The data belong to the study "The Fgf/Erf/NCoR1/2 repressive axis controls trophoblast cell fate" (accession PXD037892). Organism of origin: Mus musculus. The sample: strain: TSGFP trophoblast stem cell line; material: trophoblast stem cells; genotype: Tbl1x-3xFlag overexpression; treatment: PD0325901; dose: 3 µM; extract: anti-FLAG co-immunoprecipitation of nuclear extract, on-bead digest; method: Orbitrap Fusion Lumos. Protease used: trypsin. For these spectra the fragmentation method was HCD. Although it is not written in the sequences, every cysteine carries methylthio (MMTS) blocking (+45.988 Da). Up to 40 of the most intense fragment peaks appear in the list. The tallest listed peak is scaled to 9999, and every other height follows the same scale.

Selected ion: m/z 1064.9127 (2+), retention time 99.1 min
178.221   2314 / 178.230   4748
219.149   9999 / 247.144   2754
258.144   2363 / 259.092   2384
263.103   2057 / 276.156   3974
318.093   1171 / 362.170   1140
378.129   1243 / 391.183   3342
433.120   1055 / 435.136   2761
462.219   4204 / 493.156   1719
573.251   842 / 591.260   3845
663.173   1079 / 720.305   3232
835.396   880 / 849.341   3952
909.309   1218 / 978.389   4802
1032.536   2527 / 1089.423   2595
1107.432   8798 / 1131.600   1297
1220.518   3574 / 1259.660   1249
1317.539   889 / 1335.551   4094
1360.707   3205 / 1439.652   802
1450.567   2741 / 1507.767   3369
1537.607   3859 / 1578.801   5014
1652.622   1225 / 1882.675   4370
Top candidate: VFDDDSDDIEEEEEADEK
Match confidence: 0.99
Not ruled out: nothing close
Modified residues: none; Formula: C86H125N19O44; Monoisotopic mass: 2127.8128 Da; Precursor mass error: -0.9 ppm; Intensity explained: 75%; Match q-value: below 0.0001; Organism: Mus musculus; Observed mass: 2127.811 Da; Residues the ladder does not order: V1-F2, E17-K18
Ion assignments:
178.221   2314 ? / 178.230   4748 ?
219.149   9999 a2 / 247.144   2754 b2
258.144   2363 y2-H2O / 259.092   2384 internal EE
263.103   2057 internal FD / 276.156   3974 y2
318.093   1171 internal DDS / 362.170   1140 b3
378.129   1243 internal FDD / 391.183   3342 y3
433.120   1055 internal DDDS / 435.136   2761 ?
462.219   4204 y4 / 493.156   1719 internal FDDD
573.251   842 y5-H2O / 591.260   3845 y5
663.173   1079 ? / 720.305   3232 y6
835.396   880 ? / 849.341   3952 y7
909.309   1218 b8 / 978.389   4802 y8
1032.536   2527 ? / 1089.423   2595 y9-H2O
1107.432   8798 y9 / 1131.600   1297 ?
1220.518   3574 y10 / 1259.660   1249 ?
1317.539   889 y11-H2O / 1335.551   4094 y11
1360.707   3205 ? / 1439.652   802 ?
1450.567   2741 y12 / 1507.767   3369 ?
1537.607   3859 y13 / 1578.801   5014 ?
1652.622   1225 y14 / 1882.675   4370 y16
Probable co-eluting peptide: TCTTVAFTQVNSEDKGALAK, 2+, precursor 1065.52. Ions: y10 1032.536, y11 1131.600, y12 1259.660, y13 1360.707, y14 1507.767, y15 1578.801